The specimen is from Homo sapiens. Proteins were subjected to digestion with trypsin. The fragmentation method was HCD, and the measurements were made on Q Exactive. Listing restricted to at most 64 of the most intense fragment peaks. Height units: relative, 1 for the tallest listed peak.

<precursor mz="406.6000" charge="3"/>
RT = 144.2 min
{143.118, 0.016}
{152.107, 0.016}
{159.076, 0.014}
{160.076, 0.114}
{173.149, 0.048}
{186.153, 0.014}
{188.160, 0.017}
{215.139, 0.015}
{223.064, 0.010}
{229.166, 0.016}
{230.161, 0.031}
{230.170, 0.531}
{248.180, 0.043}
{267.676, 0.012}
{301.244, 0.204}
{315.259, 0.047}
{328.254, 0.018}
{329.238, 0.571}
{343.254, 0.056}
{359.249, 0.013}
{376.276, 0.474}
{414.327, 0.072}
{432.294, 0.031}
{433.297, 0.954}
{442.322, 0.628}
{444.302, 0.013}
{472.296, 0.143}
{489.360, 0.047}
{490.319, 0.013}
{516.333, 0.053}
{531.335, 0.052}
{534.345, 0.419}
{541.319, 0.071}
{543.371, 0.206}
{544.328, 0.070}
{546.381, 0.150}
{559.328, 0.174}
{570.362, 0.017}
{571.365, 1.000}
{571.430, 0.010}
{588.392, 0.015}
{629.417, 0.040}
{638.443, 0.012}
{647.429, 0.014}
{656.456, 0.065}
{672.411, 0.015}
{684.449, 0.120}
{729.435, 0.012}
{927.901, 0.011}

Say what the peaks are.
376.28: y1 +K[+229.1629], 433.30: y2 +G, 534.35: y3 +T, 267.68: y3++, 647.43: y4 +L, 329.24: b1 +[+229.1629]-V, 442.32: b2 +L, 571.37: b3 +E, 684.45: b4 +L, 359.25: y1-NH3, 516.33: y3-H2O, 629.42: y4-H2O, 301.24: a1, 414.33: a2, 543.37: a3, 656.46: a4, 159.08: internal TG, 215.14: internal LT, 230.17: intact tag

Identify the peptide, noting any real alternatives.
[+229.1629]-VLELTGK[+229.1629] (confidence 0.99)

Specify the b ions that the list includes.
b1, b2, b3 and b4.

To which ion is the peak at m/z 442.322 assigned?
Peak at m/z 442.322, assigned b2: the first 2 residues (VL), charge 1+.